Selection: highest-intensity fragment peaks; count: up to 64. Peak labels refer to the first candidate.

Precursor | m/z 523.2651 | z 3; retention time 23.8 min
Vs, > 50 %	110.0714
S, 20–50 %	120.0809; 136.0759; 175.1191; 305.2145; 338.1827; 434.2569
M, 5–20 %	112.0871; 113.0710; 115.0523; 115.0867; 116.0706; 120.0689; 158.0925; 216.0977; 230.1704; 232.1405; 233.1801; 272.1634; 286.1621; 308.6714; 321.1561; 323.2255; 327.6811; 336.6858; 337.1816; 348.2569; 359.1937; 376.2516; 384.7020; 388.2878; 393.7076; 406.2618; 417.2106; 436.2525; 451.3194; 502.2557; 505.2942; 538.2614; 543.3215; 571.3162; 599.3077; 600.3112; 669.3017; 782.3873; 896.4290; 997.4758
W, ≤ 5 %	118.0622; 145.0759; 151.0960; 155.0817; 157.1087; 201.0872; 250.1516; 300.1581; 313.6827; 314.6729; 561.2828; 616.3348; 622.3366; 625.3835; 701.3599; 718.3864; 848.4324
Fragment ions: 110.0714 = immonium H; 112.0871 = immonium R-NH3; 136.0759 = immonium Y; 157.1087 = y1-H2O; 158.0925 = y1-NH3; 175.1191 = y1; 201.0872 = internal-AE; 216.0977 = internal-TN; 286.1621 = b2 2+; 305.2145 = tag ion; 321.1561 = y2-NH3; 327.6811 = b3-H2O 2+; 336.6858 = b3 2+; 338.1827 = y2; 384.7020 = b4-H2O 2+; 393.7076 = b4 2+; 406.2618 = a1; 434.2569 = b1; 538.2614 = y4; 543.3215 = a2; 571.3162 = b2; 669.3017 = y5; 782.3873 = y6; 896.4290 = y7; 997.4758 = y8
Putative IDs:
  (tmtpro)-EHTNLMAEYR - 0.99
Molecular formula: C61[13C]7H107N17[15N]2O21S
Theoretical neutral mass: 1566.7785 Da
Precursor error: -3.2 ppm
Matched intensity: 60%
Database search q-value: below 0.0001
Source protein: Histone-lysine N-methyltransferase 2D (KMT2D, O14686)
Protein positions: 3587-3596
Measured neutral mass: 1566.773 Da

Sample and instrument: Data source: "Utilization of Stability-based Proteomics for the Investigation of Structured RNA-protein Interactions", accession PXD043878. Material from Homo sapiens was analysed. Sample details: strain: LNCaP; material: nuclear lysate. Digestion protease: trypsin. The measurements used Orbitrap Exploris 480 as the mass spectrometer and HCD for fragmentation.